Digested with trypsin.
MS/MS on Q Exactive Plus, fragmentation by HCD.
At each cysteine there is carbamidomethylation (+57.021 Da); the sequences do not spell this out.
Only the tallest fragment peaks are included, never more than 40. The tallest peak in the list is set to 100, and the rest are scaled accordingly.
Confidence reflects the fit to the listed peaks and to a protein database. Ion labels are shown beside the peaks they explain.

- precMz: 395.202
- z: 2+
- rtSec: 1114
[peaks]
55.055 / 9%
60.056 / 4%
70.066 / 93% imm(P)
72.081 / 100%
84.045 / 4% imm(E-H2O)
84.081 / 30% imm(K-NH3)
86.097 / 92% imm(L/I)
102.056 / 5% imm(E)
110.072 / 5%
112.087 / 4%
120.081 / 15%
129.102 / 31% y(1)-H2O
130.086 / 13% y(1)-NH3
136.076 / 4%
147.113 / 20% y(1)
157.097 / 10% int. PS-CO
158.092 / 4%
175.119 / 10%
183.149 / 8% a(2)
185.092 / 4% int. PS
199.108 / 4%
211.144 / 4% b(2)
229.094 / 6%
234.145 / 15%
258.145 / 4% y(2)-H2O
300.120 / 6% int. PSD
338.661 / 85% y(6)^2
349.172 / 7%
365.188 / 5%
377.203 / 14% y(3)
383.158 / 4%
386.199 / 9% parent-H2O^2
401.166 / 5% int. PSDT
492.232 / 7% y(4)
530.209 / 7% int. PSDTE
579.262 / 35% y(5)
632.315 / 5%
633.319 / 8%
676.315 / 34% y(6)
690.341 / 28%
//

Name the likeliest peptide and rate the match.
LPSDTEK (99%)

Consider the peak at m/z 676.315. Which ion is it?
The ion y(6) gives the peak at m/z 676.315; it corresponds to the last 6 residues (PSDTEK), charge 1+.

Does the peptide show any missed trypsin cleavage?
Zero missed sites.

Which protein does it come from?
Reticulon-4 (Rtn4, Q99P72), residues 951 to 957.